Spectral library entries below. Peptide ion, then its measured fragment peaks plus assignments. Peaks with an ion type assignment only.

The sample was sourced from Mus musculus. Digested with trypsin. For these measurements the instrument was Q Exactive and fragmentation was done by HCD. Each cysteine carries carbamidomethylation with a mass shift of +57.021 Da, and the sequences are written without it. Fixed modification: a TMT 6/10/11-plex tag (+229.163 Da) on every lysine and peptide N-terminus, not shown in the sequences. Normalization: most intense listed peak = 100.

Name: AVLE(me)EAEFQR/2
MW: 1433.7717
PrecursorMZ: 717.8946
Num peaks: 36
101.072 3 immonium Q
102.056 7 immonium E
112.087 7 immonium R-17
120.081 46 immonium F
157.109 3 y1-18
158.093 13 y1-17
175.119 49 y1
201.087 5 internal EA
230.170 100 intact tag
257.150 4 internal LE(me)
273.108 6 internal E(me)E
273.213 37 a1
276.134 13 internal FQ
286.151 13 y2-17
301.207 74 b1
303.178 5 y2
344.146 3 internal E(me)EA
372.281 18 a2
400.276 54 b2
433.220 6 y3-17
450.246 31 y3
485.366 6 a3
513.361 43 b3
628.423 3 a4
650.326 29 y5
656.419 30 b4
757.465 7 a5
779.370 6 y6
785.461 36 b5
856.498 25 b6
922.428 9 y7
957.544 5 a7
985.539 29 b7
1035.512 18 y8
1132.607 4 b8
1134.581 11 y9
ID confidence: probable

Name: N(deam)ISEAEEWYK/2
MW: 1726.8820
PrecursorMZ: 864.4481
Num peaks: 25
102.055 1 immonium E
136.076 2 immonium Y
159.092 3 immonium W
201.087 2 internal EA
230.170 48 intact tag
345.197 100 b1
376.275 21 y1
458.281 7 b2
539.339 16 y2
545.311 3 b3
646.361 3 a4
674.355 5 b4
725.418 10 y3
745.390 3 b5
836.447 1 y4-18
846.440 2 a6
854.460 5 y4
874.436 5 b6
975.486 2 a7
983.502 3 y5
1003.477 6 b7
1054.534 3 y6
1189.552 2 b8
1270.613 3 y8
1383.701 11 y9
ID confidence: secure

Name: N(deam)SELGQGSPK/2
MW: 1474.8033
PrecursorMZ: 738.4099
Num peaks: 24
230.170 73 intact tag
345.197 100 b1
376.276 15 y1
432.230 5 b2
473.329 50 y2
533.278 4 a3
543.262 3 b3-18
560.361 5 y3
561.273 11 b3
617.382 11 y4
646.364 5 a4
674.358 6 b4
728.415 1 y5-17
729.405 4 p-18^2+
731.378 4 b5
802.460 8 y6
859.436 3 b6
915.546 7 y7
916.458 3 b7
975.497 6 a8
985.479 3 b8-18
1003.490 8 b8
1044.592 2 y8
1131.622 16 y9
ID confidence: secure